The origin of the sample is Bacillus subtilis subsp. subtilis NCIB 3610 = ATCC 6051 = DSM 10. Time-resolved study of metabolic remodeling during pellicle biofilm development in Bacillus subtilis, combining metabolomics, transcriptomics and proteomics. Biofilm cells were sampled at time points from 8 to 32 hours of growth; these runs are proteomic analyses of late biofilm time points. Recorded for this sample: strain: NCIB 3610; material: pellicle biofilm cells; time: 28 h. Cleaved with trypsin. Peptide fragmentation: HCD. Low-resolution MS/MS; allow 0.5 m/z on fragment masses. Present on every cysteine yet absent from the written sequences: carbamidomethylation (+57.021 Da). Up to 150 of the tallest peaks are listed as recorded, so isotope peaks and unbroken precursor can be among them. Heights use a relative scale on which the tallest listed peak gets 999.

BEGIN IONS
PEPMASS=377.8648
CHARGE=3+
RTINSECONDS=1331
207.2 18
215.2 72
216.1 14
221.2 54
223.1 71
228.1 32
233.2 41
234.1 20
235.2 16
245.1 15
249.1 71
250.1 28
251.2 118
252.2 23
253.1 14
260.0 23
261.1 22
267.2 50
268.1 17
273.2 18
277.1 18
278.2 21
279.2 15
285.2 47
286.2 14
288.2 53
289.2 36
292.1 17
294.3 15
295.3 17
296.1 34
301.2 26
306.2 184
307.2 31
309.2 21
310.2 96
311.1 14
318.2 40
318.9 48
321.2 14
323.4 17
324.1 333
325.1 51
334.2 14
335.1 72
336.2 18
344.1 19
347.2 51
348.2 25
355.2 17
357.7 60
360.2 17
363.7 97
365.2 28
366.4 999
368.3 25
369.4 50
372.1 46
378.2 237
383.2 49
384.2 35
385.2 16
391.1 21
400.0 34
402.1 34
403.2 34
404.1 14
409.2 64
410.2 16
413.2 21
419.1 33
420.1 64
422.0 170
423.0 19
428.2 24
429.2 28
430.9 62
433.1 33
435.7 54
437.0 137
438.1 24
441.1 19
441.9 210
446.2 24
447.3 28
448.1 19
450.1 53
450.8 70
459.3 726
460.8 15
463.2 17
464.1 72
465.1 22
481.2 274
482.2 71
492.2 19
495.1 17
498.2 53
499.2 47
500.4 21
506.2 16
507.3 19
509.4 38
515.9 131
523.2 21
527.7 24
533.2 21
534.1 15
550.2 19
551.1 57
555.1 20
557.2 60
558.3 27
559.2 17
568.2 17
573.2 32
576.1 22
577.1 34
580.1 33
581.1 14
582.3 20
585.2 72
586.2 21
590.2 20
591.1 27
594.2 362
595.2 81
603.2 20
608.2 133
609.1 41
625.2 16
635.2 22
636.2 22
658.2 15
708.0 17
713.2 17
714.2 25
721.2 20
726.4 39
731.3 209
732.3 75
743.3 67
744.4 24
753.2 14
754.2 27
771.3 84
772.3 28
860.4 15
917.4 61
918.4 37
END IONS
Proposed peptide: TIGEHLNGYK (99%)
Mods: none | Formula: C50H78N14O16 | Theoretical neutral mass: 1130.5720 Da | Precursor mass error: +0.5 ppm | Explained intensity: 37% | Bonds covered: 6 of 9 | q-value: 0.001 | Protein match: UDP-glucose 6-dehydrogenase TuaD (tuaD, O32271) | Position in protein: 106-115 | Organism: Bacillus subtilis | Observed mass: 1130.573 Da | Order taken from the database: G3-E4, N7-G8, Y9-K10
Annotated peaks: y2 at 310.2; y4 at 481.2; y5 at 594.2; y6 at 731.3; y6^2 at 366.4; y8 at 917.4; y8^2 at 459.3; y9^2 at 515.9; b2 at 215.2; y4 iso1 at 482.2; y5 iso1 at 595.2; y6 iso1 at 732.3; y8 iso1 at 918.4